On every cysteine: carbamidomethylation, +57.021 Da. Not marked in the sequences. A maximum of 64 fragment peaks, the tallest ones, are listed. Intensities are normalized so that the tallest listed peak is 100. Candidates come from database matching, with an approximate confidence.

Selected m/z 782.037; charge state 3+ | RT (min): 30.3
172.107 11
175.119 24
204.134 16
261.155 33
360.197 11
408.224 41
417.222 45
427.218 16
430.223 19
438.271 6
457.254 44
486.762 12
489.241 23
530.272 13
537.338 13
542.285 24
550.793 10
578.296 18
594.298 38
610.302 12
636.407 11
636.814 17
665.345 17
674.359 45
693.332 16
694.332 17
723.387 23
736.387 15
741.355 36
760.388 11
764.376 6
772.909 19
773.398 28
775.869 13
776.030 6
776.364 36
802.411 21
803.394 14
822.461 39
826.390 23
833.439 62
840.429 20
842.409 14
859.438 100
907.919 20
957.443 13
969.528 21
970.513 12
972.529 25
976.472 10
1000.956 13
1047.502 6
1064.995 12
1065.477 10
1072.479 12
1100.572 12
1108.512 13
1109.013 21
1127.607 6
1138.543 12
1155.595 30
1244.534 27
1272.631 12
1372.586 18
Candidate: KSGAWYTYDGDQLGQGKENAR [very strong, 99%]
Calculated monoisotopic mass: 2343.0880 Da | Share of listed intensity explained: 49% | Cleavages seen: 16 of 20 | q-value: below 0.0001 | Protein match: Protein RecA (recA, Q0RDW5) | Taxon: Frankia alni | Order not shown by the fragments: G3-A4, G10-D11, G16-K17, N19-A20
Explained peaks:
175.119  y1
360.197  y3
430.223  y8²⁺
486.762  y9²⁺
489.241  y4
530.272  b5
542.285  y10-NH3²⁺
550.793  y10²⁺
636.814  y12²⁺
665.345  a6
674.359  y6
693.332  b6
694.332  y13²⁺
775.869  y14²⁺
776.030  precursor-H2O³⁺
776.364  precursor-NH3³⁺
802.411  y7
826.390  y15²⁺
842.409  y8-NH3
859.438  y8
907.919  y16²⁺
957.443  b8
972.529  y9
1000.956  y17²⁺
1064.995  y19²⁺
1072.479  b9
1100.572  y10
1108.512  y20²⁺
1109.013  y20²⁺ 13C
1244.534  b11
1272.631  y12
1372.586  b12

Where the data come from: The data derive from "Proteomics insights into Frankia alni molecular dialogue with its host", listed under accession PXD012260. The analysed material came from Frankia alni ACN14a. Recorded for this sample: strain: ACN14a. Protein cleavage by trypsin. MS instrument: Q Exactive.